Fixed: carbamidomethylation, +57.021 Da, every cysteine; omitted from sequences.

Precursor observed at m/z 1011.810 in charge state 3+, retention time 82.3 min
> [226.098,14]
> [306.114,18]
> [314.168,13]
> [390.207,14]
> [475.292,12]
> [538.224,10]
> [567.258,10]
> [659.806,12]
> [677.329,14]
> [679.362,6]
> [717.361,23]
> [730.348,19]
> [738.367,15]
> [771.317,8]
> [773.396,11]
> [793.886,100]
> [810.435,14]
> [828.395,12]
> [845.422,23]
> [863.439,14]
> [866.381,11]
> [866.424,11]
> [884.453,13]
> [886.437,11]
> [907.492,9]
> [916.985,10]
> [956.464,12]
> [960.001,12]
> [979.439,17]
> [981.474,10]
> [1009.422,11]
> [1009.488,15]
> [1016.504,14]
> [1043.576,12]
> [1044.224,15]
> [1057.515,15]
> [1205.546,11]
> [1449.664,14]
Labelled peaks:
  738.367 y6
  956.464 y8 +AF
  1057.515 y9 +T
  793.886 y14^2
  306.114 b3 +SAM[+15.9949]
  730.348 b7
  314.168 int. LAE
Possible sequences:
1. SAM[+15.9949]PVEVCSIDIEPGDFITAFDYLAEK (confidence 0.60)

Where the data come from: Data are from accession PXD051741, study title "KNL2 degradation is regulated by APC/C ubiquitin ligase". The sample was obtained from Arabidopsis thaliana. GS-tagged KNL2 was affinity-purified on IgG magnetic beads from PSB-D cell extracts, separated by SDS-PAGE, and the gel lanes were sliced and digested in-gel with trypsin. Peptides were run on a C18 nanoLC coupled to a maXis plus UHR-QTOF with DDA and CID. The sample: extract: IgG bead affinity purification, in-gel tryptic digest. The proteins were cleaved with trypsin. For these measurements the instrument was maXis.